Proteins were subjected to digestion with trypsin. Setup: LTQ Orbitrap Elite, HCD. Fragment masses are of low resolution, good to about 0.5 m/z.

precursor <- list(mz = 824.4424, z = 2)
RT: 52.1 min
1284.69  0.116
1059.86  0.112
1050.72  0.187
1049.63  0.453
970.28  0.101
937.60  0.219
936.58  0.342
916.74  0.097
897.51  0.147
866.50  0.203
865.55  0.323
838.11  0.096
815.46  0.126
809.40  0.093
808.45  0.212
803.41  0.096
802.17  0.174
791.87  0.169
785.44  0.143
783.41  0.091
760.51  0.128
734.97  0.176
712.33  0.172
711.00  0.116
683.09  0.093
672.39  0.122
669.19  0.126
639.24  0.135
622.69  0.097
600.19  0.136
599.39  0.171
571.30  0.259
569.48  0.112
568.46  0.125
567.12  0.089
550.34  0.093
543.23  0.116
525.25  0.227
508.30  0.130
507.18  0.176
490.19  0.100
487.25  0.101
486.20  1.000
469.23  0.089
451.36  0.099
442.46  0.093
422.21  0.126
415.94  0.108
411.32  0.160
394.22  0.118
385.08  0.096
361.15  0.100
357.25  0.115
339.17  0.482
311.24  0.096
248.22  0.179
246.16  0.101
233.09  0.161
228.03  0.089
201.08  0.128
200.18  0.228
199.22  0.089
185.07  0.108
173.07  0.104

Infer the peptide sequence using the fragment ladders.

The neutral mass is 1646.870 Da for the 2+ precursor at m/z 824.4424.

y fragments, read from the C-terminus, starting with one water and one proton (19.018):
y2 248.22: +229.20 = a gap that fits D + N, or K/Q + T (order open)
y3 411.32: +163.10 = Y
y4 525.25: +113.93 = N
y? 808.45: +283.20 = a gap that fits P + W (order open)
y? 865.55: +57.10 = G
y? 936.58: +71.03 = A
y? 1049.63: +113.05 = L/I
How far from the last y ion to MH+? 598.25 = a gap that this step does not resolve

b series from the N-terminal end, starting value H+ (1.007):
b? 339.17: +338.16 = a gap that this step does not resolve
b? 486.20: +147.03 = possibly F, or M(+15.99)
b? 599.39: +113.19 = L/I
b? 712.33: +112.94 = L/I
b? 783.41: +71.08 = A
b? 897.51: +114.10 = possibly N, or G + G

Joining the ladders at b 897.51 and y 808.45: 57.08 = G
Joining the ladders at b 897.51 and y 525.25: 226.12 = a gap that fits E + P, or L/I + L/I (order open)

Partial sequence: [338.16 Da][147.03 Da]LLAGG[226.12 Da]NY[229.20 Da]. L stands for leucine or isoleucine, which have the same mass.

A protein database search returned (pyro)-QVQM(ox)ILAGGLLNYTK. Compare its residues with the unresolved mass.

- (pyro)-QVQ: calculated 338.159, observed 338.16
- M(ox): calculated 147.035, observed 147.03
- LL: calculated 226.168, observed 226.12
- TK: calculated 229.143, observed 229.20
Calculated mass 1646.870 Da; observed 1646.870 Da.

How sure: 0.99
Ions assigned:
248.22	y2
311.24	a3
339.17	b3
394.22	y3-17
411.32	y3
469.23	b4-17
486.20	b4
487.25	b4 isotope
525.25	y4
571.30	a5
599.39	b5
712.33	b6
783.41	b7
808.45	y7
809.40	y7 isotope
815.46	prec-18^2+
865.55	y8
866.50	y8 isotope
897.51	b9
936.58	y9
937.60	y9 isotope
1049.63	y10
1050.72	y10 isotope